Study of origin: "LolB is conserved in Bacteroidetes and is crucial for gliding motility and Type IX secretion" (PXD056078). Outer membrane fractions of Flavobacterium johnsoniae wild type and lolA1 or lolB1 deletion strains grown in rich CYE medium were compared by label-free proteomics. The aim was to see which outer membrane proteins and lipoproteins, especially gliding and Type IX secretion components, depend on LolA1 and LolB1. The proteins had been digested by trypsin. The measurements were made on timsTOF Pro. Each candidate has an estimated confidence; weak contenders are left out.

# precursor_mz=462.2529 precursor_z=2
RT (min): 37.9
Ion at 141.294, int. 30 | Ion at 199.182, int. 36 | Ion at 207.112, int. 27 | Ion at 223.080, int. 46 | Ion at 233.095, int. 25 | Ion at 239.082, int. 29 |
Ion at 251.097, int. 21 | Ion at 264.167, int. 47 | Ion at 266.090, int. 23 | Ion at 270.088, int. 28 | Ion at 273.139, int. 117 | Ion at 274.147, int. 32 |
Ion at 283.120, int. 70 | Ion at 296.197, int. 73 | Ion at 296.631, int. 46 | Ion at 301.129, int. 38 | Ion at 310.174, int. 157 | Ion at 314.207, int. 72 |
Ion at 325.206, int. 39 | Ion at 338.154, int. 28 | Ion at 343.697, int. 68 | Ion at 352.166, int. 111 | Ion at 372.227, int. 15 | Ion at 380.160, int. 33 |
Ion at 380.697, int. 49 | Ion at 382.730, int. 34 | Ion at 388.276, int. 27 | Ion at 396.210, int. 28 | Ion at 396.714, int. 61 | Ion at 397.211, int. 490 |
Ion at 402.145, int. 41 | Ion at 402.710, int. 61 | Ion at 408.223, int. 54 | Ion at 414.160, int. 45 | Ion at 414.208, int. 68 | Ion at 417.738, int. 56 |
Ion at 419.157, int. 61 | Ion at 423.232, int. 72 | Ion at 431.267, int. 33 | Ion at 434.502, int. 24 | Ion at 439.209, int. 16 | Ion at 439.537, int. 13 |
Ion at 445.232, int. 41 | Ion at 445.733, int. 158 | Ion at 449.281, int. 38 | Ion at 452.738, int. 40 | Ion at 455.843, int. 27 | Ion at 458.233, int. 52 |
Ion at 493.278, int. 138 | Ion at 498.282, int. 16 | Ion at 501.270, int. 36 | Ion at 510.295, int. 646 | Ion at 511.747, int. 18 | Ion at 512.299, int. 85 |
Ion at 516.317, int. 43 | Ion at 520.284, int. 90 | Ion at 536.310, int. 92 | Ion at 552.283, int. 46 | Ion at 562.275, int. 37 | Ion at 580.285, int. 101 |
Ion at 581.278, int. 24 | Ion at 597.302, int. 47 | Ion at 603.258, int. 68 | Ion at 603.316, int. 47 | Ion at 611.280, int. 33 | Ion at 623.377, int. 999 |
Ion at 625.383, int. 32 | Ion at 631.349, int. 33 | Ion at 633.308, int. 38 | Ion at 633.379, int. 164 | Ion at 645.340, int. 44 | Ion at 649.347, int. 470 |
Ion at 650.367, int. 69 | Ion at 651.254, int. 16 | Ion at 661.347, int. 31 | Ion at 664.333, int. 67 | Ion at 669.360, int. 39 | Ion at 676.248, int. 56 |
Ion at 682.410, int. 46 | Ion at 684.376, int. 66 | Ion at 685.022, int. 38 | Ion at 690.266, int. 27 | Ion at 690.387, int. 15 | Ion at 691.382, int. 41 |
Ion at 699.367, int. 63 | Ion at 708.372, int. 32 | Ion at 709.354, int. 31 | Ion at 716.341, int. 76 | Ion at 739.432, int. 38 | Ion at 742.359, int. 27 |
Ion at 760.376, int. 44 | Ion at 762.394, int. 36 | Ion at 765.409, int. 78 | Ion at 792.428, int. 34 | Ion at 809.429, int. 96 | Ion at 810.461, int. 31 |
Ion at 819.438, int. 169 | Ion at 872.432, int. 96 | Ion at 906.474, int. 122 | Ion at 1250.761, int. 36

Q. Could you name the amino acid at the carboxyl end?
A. K (lysine).

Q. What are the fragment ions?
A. [(310.17, "y2+ +YK"), (397.21, "y3+ +S"), (510.30, "y4+ +L"), (623.38, "y5+ +L"), (301.13, "b2+ +NW"), (414.21, "b3+ +L"), (792.43, "y6-NH3+"), (396.71, "y6-NH3++"), (283.12, "b2-H2O+"), (396.21, "b3-H2O+"), (597.30, "b5-NH3+"), (760.38, "b6-NH3+"), (273.14, "a2+"), (296.20, "LLS-H2O internal"), (314.21, "LLS internal")]

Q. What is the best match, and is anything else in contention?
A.
1. NWLLSYK (probable)

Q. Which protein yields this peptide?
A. Acyl carrier protein phosphodiesterase (SAMN05444388_11429, A0A1M5UK53), residues 130 to 136.

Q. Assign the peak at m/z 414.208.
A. For m/z 414.208, the assignment is b3+: the first 3 residues (NWL), charge 1+.